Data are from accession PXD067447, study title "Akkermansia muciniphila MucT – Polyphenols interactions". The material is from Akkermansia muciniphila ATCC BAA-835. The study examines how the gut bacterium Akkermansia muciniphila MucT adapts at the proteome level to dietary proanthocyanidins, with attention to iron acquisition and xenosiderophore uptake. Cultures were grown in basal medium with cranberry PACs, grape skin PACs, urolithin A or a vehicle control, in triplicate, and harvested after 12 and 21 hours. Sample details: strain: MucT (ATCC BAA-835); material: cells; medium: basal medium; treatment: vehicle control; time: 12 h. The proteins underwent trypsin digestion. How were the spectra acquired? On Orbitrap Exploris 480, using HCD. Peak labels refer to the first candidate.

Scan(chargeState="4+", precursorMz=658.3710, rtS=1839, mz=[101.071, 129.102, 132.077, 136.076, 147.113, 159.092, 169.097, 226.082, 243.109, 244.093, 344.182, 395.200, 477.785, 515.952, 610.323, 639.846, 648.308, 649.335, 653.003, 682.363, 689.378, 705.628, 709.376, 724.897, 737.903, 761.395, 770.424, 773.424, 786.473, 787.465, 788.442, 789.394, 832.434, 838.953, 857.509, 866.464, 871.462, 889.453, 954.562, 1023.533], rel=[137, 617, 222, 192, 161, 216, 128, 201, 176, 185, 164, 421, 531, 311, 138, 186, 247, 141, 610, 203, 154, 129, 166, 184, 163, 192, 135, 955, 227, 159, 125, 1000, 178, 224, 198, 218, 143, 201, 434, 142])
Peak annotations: 101.071 is Q immonium; 129.102 is y1-H2O+; 136.076 is Y immonium; 147.113 is y1+; 477.785 is y9++; 610.323 is internal PAEALQ; 648.308 is b5+; 682.363 is b19+++; 737.903 is b13++; 761.395 is b6+; 786.473 is y7+; 832.434 is b7+; 838.953 is b15++; 857.509 is y8+; 889.453 is b8+; 954.562 is y9+
Sequence: DVRNYLAGKLTDKTTPAEALQVVK [strong]
PTMs: none
Formula: C116H196N32O37
Theoretical neutral mass: 2629.4439 Da
Mass error: +4.2 ppm
Matched intensity: 38%
Protein match: Thioredoxin domain (Amuc_0147, B2ULU7)
Location: 217-240
Species: Akkermansia muciniphila